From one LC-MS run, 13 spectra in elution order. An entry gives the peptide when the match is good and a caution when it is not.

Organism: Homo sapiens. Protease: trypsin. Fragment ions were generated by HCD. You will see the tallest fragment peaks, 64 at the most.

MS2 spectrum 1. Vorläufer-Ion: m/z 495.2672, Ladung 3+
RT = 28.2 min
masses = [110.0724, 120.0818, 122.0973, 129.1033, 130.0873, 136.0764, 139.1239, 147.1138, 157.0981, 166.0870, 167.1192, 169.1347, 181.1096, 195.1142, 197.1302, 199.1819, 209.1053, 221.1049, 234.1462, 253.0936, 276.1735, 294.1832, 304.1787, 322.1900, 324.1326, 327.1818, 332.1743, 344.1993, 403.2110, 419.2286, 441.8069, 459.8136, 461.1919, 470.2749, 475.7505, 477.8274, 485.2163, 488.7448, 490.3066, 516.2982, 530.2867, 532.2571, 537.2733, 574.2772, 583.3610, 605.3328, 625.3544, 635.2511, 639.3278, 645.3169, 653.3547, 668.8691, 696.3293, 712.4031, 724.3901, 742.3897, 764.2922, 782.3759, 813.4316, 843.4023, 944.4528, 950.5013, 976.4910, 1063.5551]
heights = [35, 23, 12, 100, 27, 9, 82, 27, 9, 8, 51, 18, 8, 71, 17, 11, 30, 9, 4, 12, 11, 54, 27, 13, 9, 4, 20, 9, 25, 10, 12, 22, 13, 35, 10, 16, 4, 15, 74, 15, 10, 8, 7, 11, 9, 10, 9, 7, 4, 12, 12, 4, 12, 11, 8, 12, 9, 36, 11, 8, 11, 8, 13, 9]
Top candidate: [Acetyl]-IGHALHAHDPVFK [99%]
Annotated peaks: 110.0724 (imm H), 120.0818 (imm F), 129.1033 (y1-H2O), 130.0873 (y1-NH3), 147.1138 (y1), 181.1096 (internal-HA-CO), 195.1142 (b2-H2O), 197.1302 (y3^2), 209.1053 (internal-HA), 253.0936 (internal-HD), 276.1735 (y2-H2O), 294.1832 (y2), 322.1900 (a3), 324.1326 (internal-AHD), 327.1818 (b6-H2O^2), 332.1743 (b3-H2O), 344.1993 (internal-PVF), 403.2110 (b4-H2O), 461.1919 (internal-HAHD), 475.7505 (y8^2), 488.7448 (b9-H2O^2), 490.3066 (y4), 516.2982 (b5-H2O), 537.2733 (b10-H2O^2), 605.3328 (y5), 653.3547 (b6-H2O), 724.3901 (b7-H2O), 742.3897 (y6), 813.4316 (y7), 950.5013 (y8), 976.4910 (b9-H2O)

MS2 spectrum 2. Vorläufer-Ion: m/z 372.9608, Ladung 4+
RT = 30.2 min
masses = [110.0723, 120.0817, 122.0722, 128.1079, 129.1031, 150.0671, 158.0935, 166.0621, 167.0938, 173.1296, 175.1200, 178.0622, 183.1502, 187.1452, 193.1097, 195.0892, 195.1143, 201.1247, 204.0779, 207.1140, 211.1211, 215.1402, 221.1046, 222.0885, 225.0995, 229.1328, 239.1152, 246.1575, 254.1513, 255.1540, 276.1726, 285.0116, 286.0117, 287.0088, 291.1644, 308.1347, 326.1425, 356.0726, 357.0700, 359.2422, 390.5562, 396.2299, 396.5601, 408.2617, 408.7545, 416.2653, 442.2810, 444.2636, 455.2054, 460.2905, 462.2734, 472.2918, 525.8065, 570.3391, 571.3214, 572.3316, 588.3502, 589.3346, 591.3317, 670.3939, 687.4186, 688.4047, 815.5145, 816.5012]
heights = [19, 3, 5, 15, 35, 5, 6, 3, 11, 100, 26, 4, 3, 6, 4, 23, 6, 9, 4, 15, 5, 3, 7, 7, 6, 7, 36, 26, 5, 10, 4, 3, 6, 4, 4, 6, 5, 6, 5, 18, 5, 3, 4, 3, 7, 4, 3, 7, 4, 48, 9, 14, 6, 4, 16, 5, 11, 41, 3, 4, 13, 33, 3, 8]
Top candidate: SITHSFKVQ[Deamidated]TLAR [99%]
Annotated peaks: 110.0723 (imm H), 120.0817 (imm F), 158.0935 (y1-NH3), 173.1296 (a2), 175.1200 (y1), 187.1452 (internal-IT-CO), 201.1247 (b2), 211.1211 (internal-TH-CO), 215.1402 (internal-IT), 221.1046 (internal-TH-H2O), 225.0995 (internal-HS), 229.1328 (y2-NH3), 239.1152 (internal-TH), 246.1575 (y2), 276.1726 (internal-FK), 359.2422 (y3), 396.5601 (y10^3), 408.7545 (y7^2), 442.2810 (y4-H2O), 460.2905 (y4), 462.2734 (internal-SFKV), 525.8065 (y9^2), 571.3214 (y5-H2O), 589.3346 (y5), 670.3939 (y6-H2O), 688.4047 (y6), 816.5012 (y7)

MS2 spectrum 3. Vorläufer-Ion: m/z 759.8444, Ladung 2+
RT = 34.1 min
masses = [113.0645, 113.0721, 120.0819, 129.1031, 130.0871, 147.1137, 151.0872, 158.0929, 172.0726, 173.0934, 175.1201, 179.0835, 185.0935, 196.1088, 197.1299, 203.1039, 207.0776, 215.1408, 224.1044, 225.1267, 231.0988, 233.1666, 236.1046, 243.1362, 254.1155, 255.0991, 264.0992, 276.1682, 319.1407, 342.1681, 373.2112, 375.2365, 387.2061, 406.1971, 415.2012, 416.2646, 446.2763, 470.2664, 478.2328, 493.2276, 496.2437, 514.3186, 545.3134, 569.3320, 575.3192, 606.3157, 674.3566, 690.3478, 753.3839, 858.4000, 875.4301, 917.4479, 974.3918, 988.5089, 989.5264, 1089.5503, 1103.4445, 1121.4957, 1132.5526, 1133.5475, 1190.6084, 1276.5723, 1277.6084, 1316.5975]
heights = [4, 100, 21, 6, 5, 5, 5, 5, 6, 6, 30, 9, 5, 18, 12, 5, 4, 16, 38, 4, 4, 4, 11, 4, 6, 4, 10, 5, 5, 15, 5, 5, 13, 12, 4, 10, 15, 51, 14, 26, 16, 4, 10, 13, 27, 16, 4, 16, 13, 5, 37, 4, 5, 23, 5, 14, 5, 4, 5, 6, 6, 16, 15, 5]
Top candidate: [Carbamyl]-AQGSTDYFLSSGDK [90%]
Annotated peaks: 120.0819 (imm F), 129.1031 (y1-H2O), 130.0871 (y1-NH3), 147.1137 (y1), 406.1971 (y4), 493.2276 (y5), 606.3157 (y6), 753.3839 (y7), 1276.5723 (y12)

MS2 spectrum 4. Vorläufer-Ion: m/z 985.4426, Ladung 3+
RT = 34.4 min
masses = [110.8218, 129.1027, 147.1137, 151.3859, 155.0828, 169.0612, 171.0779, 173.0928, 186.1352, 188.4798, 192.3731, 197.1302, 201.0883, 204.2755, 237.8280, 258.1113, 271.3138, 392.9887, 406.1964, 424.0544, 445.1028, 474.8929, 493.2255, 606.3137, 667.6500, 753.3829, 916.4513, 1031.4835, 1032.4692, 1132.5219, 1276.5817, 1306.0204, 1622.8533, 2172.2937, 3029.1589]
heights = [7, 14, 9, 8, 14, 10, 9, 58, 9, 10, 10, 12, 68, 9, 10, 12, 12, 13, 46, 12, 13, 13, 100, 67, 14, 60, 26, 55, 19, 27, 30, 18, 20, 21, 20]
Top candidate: TEFSTQEEEQLRAQ[Deamidated]GSTDYFLSSGDK [25%]; else TEFSTQEEEQ[Deamidated]LRAQGSTDYFLSSGDK [25%]; else TEFSTQ[Deamidated]EEEQLRAQGSTDYFLSSGDK [20%]; else TEFSTQEEEQLRAQGSTDYFLSSGDK at M+1 [15%]
Annotated peaks (top candidate): 129.1027 (y1-H2O), 147.1137 (y1), 173.0928 (internal-AQ[Deamidated]-CO), 201.0883 (internal-AQ[Deamidated]), 258.1113 (internal-QE), 406.1964 (y4), 493.2255 (y5), 606.3137 (y6), 753.3829 (y7), 916.4513 (y8), 1031.4835 (y9), 1132.5219 (y10), 1276.5817 (y12)

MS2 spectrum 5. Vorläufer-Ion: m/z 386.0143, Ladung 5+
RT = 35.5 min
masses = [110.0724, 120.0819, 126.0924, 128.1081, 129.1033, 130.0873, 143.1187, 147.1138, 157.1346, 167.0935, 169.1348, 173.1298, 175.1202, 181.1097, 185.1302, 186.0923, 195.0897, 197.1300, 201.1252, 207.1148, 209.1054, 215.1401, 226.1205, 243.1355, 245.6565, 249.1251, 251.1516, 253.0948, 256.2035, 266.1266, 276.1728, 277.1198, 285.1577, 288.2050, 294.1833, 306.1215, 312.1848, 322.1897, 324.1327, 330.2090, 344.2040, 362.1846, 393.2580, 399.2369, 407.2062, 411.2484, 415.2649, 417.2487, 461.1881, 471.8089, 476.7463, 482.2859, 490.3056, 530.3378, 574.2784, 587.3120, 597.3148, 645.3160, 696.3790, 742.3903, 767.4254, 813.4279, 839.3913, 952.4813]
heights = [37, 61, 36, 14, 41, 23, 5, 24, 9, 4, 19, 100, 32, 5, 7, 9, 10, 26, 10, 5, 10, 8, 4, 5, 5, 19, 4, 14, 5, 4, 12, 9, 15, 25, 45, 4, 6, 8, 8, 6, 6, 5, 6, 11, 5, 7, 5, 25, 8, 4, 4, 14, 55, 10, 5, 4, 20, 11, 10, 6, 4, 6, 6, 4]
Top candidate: [Acetyl]-SINKIGHALHAHDPVFK [90%]
Annotated peaks: 110.0724 (imm H), 120.0819 (imm F), 129.1033 (y1-H2O), 130.0873 (y1-NH3), 147.1138 (y1), 197.1300 (y3^2), 215.1401 (a2), 243.1355 (b2), 245.6565 (y4^2), 266.1266 (internal-GHA), 276.1728 (y2-H2O), 294.1833 (y2), 322.1897 (internal-HAL), 324.1327 (internal-AHD), 490.3056 (y4), 742.3903 (y6), 813.4279 (y7)

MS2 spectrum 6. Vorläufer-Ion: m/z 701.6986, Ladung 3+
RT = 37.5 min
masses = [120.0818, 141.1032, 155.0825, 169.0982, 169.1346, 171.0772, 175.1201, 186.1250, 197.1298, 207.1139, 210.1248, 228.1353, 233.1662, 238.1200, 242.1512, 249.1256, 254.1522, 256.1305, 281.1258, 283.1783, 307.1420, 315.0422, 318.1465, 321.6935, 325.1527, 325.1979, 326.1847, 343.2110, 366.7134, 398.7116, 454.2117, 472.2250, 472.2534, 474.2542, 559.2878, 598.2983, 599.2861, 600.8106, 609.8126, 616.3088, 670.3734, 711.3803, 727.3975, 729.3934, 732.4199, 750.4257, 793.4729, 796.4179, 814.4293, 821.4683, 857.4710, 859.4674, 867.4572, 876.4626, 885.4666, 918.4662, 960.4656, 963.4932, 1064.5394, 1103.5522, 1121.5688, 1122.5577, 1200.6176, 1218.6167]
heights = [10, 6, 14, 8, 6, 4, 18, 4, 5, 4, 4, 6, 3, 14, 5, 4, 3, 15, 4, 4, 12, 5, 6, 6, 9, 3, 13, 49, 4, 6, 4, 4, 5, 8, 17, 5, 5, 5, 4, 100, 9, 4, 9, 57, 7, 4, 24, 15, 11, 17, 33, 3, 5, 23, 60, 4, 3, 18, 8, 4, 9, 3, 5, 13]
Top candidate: M[Oxidation]VRAPVGSAPGTSFLGSEPAR [99%]
Annotated peaks: 120.0818 (imm F), 141.1032 (internal-AP-CO), 155.0825 (internal-PG), 169.0982 (internal-AP), 169.1346 (internal-PV-CO), 175.1201 (y1), 197.1298 (internal-PV), 238.1200 (internal-SAP-H2O), 254.1522 (internal-PVG), 256.1305 (internal-SAP), 325.1979 (y3-H2O), 326.1847 (y3-NH3), 343.2110 (y3), 398.7116 (b8-H2O^2), 472.2534 (y4), 474.2542 (b4), 559.2878 (y5), 598.2983 (y6-H2O), 599.2861 (y6-NH3), 600.8106 (y12-H2O^2), 609.8126 (y12^2), 616.3088 (y6), 670.3734 (b6), 711.3803 (y7-H2O), 727.3975 (b7), 729.3934 (y7), 750.4257 (b8-CH4SO), 796.4179 (b8-H2O), 814.4293 (b8), 821.4683 (b9-CH4SO), 857.4710 (a9), 867.4572 (b9-H2O), 876.4626 (y8), 885.4666 (b9), 963.4932 (y9), 1064.5394 (y10), 1103.5522 (y11-H2O), 1121.5688 (y11), 1200.6176 (y12-H2O), 1218.6167 (y12)

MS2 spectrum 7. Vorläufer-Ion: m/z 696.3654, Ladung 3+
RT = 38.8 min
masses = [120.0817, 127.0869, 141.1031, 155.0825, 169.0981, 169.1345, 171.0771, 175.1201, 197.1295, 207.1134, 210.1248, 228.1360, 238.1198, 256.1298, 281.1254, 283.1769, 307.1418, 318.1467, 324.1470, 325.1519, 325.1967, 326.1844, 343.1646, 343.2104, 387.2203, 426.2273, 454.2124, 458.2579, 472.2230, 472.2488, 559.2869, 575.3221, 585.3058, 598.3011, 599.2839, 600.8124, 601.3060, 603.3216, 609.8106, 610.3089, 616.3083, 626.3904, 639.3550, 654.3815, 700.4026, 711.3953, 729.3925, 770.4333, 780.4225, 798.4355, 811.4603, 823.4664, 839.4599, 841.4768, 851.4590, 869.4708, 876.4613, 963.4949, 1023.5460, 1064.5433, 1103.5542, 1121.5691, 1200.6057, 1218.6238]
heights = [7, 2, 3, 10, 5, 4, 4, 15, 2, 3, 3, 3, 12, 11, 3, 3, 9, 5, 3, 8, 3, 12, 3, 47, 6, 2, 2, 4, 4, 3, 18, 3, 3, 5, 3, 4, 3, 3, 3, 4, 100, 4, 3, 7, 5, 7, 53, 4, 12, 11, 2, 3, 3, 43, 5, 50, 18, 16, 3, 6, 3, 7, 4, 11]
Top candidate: MVRAPVGSAPGTSFLGSEPAR [99%]
Annotated peaks: 120.0817 (imm F), 127.0869 (internal-PG-CO), 141.1031 (internal-AP-CO), 155.0825 (internal-PG), 169.0981 (internal-AP), 169.1345 (internal-PV-CO), 175.1201 (y1), 197.1295 (internal-PV), 238.1198 (internal-SAP-H2O), 256.1298 (internal-SAP), 326.1844 (y3-NH3), 343.1646 (internal-PGTS), 343.2104 (y3), 387.2203 (b3), 458.2579 (b4), 559.2869 (y5), 598.3011 (y6-H2O), 599.2839 (y6-NH3), 600.8124 (y12-H2O^2), 603.3216 (internal-PGTSFL), 609.8106 (y12^2), 610.3089 (y12^2 13C), 616.3083 (y6), 654.3815 (b6), 711.3953 (b7), 729.3925 (y7), 770.4333 (a8), 780.4225 (b8-H2O), 798.4355 (b8), 841.4768 (a9), 851.4590 (b9-H2O), 869.4708 (b9), 876.4613 (y8), 963.4949 (y9), 1023.5460 (b11), 1064.5433 (y10), 1103.5542 (y11-H2O), 1121.5691 (y11), 1200.6057 (y12-H2O), 1218.6238 (y12)

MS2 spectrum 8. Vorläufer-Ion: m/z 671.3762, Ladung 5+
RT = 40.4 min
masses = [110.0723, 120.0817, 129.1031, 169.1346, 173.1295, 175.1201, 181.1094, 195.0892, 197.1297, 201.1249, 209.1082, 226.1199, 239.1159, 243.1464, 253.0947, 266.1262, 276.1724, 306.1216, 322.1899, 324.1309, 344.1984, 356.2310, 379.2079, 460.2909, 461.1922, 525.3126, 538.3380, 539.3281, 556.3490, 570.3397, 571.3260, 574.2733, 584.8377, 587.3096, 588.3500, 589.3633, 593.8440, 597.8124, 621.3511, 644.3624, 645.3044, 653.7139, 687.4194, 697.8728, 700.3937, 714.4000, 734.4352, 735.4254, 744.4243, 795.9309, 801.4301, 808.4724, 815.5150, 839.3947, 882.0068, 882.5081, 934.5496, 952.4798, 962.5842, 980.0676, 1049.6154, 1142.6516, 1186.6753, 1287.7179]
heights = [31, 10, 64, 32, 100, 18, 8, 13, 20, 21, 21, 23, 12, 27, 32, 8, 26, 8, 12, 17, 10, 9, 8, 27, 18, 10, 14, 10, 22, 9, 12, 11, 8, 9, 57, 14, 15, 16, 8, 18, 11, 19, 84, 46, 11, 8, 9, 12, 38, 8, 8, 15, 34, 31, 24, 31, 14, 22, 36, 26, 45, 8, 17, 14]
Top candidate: SINKIGHALHAHDPVFKSITHSFKVQTLAR [99%]
Annotated peaks: 110.0723 (imm H), 120.0817 (imm F), 169.1346 (internal-PV-CO), 173.1295 (a2), 175.1201 (y1), 195.0892 (internal-GH), 197.1297 (internal-PV), 201.1249 (b2), 239.1159 (internal-TH), 243.1464 (internal-NK), 253.0947 (internal-HD), 266.1262 (internal-GHA), 276.1724 (internal-FK), 322.1899 (internal-HAL), 324.1309 (internal-AHD), 344.1984 (internal-PVF), 356.2310 (internal-INK), 379.2079 (internal-IGHA), 460.2909 (y4), 461.1922 (internal-HAHD), 525.3126 (y9^2), 538.3380 (b5-H2O), 556.3490 (b5), 570.3397 (y5-H2O), 571.3260 (y5-NH3), 584.8377 (y10-H2O^2), 588.3500 (y5), 593.8440 (y10^2), 644.3624 (y11^2), 653.7139 (y17^3), 687.4194 (y6), 697.8728 (b13^2), 735.4254 (y13-H2O^2), 744.4243 (y13^2), 795.9309 (b15^2), 808.4724 (y14^2), 815.5150 (y7), 882.0068 (y15^2), 882.5081 (y15^2 13C), 934.5496 (b9), 962.5842 (y8), 980.0676 (y17^2), 1049.6154 (y9), 1142.6516 (b11), 1186.6753 (y10), 1287.7179 (y11)

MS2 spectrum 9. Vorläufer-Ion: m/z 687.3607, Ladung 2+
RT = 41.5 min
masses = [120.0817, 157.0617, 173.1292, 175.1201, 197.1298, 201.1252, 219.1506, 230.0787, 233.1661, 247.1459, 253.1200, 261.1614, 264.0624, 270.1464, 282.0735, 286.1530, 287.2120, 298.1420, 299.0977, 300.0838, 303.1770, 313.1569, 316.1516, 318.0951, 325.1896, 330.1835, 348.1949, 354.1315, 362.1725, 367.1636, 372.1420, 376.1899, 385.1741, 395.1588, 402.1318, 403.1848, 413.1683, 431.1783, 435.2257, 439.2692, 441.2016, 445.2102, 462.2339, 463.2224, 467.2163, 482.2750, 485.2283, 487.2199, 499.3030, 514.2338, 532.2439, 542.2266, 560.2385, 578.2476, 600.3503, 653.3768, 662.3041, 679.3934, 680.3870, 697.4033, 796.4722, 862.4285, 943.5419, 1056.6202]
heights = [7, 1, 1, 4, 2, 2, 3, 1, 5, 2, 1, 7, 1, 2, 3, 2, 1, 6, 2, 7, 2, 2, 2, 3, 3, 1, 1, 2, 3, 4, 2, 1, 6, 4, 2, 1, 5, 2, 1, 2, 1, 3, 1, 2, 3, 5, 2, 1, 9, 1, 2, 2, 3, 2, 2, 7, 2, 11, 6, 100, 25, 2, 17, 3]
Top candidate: DN[Deamidated]SLFVPTPVQR [99%]
Annotated peaks: 120.0817 (imm F), 173.1292 (internal-SL-CO), 175.1201 (y1), 197.1298 (internal-VP), 201.1252 (internal-SL), 219.1506 (internal-FV-CO), 233.1661 (internal-LF-CO), 247.1459 (internal-FV), 261.1614 (internal-LF), 286.1530 (y2-NH3), 298.1420 (internal-N[Deamidated]SL-H2O), 300.0838 (b3-H2O), 303.1770 (y2), 316.1516 (internal-N[Deamidated]SL), 318.0951 (b3), 325.1896 (internal-PVQ), 330.1835 (internal-SLF-H2O), 348.1949 (internal-SLF), 403.1848 (a4), 413.1683 (b4-H2O), 431.1783 (b4), 463.2224 (internal-N[Deamidated]SLF), 482.2750 (y4-NH3), 499.3030 (y4), 560.2385 (b5-H2O), 578.2476 (b5), 600.3503 (y5), 679.3934 (y6-H2O), 697.4033 (y6), 796.4722 (y7), 943.5419 (y8), 1056.6202 (y9)

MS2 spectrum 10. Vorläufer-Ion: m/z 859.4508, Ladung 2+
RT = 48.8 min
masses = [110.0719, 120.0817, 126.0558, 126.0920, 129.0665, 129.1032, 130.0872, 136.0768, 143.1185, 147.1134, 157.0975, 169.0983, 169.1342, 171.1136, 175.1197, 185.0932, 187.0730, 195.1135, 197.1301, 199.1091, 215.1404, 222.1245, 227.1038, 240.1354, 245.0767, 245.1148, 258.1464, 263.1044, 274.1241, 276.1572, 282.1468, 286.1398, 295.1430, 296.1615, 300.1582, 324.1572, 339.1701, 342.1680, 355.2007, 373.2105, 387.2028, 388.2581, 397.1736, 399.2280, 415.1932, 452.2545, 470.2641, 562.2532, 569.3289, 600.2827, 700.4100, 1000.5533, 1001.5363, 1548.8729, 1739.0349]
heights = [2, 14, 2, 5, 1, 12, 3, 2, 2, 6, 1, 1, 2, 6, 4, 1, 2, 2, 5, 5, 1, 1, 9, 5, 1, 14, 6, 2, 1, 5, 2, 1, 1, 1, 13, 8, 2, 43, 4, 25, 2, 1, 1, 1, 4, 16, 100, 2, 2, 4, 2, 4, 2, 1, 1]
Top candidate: [Acetyl]-GVFDEKGNFLVPPEK [99%]
Annotated peaks: 120.0817 (imm F), 129.1032 (y1-H2O), 130.0872 (y1-NH3), 147.1134 (y1), 169.1342 (internal-VP-CO), 171.1136 (a2), 195.1135 (internal-PP), 197.1301 (internal-VP), 199.1091 (b2), 227.1038 (internal-PE), 245.0767 (internal-DE), 258.1464 (y2-H2O), 263.1044 (internal-FD), 276.1572 (y2), 324.1572 (internal-PPE), 355.2007 (y3-H2O), 373.2105 (y3), 452.2545 (y4-H2O), 470.2641 (y4), 569.3289 (y5), 1000.5533 (y9)

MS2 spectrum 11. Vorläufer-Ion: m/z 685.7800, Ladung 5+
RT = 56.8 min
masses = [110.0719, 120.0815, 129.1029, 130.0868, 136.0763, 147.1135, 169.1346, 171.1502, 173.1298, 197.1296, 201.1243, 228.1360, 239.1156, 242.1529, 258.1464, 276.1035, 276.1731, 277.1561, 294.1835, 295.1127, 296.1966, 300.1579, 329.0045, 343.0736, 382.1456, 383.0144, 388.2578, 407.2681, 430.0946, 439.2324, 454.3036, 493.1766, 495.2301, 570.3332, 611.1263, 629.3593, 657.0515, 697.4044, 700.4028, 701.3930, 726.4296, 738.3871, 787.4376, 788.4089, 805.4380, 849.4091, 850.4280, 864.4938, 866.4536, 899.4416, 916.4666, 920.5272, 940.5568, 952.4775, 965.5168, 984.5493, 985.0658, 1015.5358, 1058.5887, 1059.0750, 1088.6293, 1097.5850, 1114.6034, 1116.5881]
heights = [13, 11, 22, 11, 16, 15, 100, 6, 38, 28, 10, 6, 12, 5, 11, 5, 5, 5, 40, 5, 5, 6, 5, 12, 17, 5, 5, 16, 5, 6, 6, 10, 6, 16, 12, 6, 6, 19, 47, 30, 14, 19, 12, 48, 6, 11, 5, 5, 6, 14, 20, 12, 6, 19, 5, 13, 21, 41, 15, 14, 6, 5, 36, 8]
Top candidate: SITHSFKVQTLARSLGLQM[Oxidation]PVVVQSMYIFK [90%]
Annotated peaks: 110.0719 (imm H), 120.0815 (imm F), 129.1029 (y1-H2O), 130.0868 (y1-NH3), 136.0763 (imm Y), 147.1135 (y1), 169.1346 (internal-PV-CO), 173.1298 (a2), 197.1296 (internal-PV), 201.1243 (b2), 228.1360 (internal-VQ), 239.1156 (internal-TH), 242.1529 (internal-LQ), 258.1464 (internal-SLG), 276.1035 (internal-QM[Oxidation]), 276.1731 (y2-H2O), 277.1561 (y2-NH3), 294.1835 (y2), 295.1127 (internal-MY), 296.1966 (internal-PVV), 382.1456 (internal-SMY), 407.2681 (y3), 439.2324 (b4), 495.2301 (internal-SMYI), 570.3332 (y4), 788.4089 (y6), 899.4416 (y7-NH3), 916.4666 (y7), 920.5272 (b17^2), 1015.5358 (y8), 1097.5850 (y9-NH3), 1114.6034 (y9)

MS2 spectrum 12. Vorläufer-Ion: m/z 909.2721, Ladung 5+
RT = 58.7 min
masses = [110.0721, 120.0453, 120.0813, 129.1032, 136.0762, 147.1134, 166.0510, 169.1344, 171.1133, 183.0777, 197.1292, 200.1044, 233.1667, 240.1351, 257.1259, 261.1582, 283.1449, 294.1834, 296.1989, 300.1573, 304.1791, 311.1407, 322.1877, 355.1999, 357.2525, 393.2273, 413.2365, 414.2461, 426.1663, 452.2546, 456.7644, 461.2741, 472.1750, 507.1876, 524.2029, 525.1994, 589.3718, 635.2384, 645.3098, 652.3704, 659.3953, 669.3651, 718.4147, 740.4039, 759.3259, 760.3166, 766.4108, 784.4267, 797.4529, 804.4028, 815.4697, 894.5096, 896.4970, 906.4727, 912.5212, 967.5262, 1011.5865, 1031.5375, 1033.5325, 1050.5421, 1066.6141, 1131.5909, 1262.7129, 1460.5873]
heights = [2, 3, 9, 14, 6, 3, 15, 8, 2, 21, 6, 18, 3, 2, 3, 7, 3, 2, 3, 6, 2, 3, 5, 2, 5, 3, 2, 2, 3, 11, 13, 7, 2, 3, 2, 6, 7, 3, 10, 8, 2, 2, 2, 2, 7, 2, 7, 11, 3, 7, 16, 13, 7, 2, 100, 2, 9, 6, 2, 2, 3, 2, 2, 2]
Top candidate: AQGSTDYFLSSGDKIRFFFEKGVFDEKGNFLVPPEKSINK [90%]
Annotated peaks: 120.0813 (imm F), 129.1032 (y1-H2O), 136.0762 (imm Y), 147.1134 (y1), 183.0777 (b2-NH3), 197.1292 (y5^3), 200.1044 (b2), 257.1259 (b3), 261.1582 (y2), 283.1449 (internal-YF-CO), 294.1834 (internal-VPP), 304.1791 (internal-RF), 311.1407 (internal-YF), 355.1999 (internal-PEK), 426.1663 (internal-DYF), 452.2546 (internal-PPEK), 456.7644 (y8^2), 461.2741 (y4), 589.3718 (y5), 652.3704 (internal-PPEKSI), 669.3651 (internal-PEKSIN), 718.4147 (y6), 797.4529 (y7-H2O), 815.4697 (y7), 894.5096 (y8-H2O), 912.5212 (y8), 1011.5865 (y9)

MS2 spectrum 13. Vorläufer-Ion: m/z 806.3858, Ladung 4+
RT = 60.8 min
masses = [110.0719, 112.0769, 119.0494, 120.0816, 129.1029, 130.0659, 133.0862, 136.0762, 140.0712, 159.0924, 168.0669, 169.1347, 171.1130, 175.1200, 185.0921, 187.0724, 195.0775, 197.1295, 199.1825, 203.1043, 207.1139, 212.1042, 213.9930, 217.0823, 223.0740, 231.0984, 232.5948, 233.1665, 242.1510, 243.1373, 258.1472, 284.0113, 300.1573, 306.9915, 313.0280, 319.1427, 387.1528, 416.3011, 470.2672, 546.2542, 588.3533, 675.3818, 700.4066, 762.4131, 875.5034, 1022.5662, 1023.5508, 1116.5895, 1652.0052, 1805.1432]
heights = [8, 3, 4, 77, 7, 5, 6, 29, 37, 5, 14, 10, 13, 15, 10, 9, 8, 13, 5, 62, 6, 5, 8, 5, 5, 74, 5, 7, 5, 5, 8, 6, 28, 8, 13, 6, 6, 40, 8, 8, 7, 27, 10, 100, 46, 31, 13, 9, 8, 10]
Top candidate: TEFSTQEEEQLRAQGSTDYFLSSGDKIR [90%]
Annotated peaks: 120.0816 (imm F), 136.0762 (imm Y), 175.1200 (y1), 203.1043 (a2), 217.0823 (internal-TD), 231.0984 (b2), 242.1510 (internal-QL), 387.1528 (internal-QEE), 416.3011 (y3), 588.3533 (y5), 675.3818 (y6), 762.4131 (y7), 875.5034 (y8), 1022.5662 (y9)